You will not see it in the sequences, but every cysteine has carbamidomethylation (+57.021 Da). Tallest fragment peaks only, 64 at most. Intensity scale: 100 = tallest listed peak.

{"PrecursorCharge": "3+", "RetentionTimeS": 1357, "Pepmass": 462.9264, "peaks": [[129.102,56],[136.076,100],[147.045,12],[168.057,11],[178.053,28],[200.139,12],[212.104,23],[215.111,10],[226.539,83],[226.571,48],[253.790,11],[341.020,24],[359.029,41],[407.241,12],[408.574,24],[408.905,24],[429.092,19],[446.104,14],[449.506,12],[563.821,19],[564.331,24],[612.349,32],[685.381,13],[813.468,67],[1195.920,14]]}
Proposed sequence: YPNAKPWQVRK
Assignment confidence: 0.90
Formula: C65H99N19O15; Monoisotopic mass: 1385.7568 Da; Mass error: +0.4 ppm; Cleavages seen: 3 of 10; Precursor neutral mass: 1385.757 Da
Ions assigned:
| m/z | ion |
|---|---|
| 129.102 | y1-H2O |
| 136.076 | Y immonium |
| 407.241 | y6^2 |
| 408.574 | y10^3 |
| 408.905 | y10^3 13C |
| 563.821 | y9^2 |
| 612.349 | y10^2 |
| 813.468 | y6 |

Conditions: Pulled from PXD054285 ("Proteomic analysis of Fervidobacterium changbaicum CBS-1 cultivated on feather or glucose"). Material from Fervidobacterium changbaicum was analysed. Recorded for this sample: strain: CBS-1; genome: CP026721. Proteolytic enzyme: trypsin. Measured on Orbitrap Exploris 480.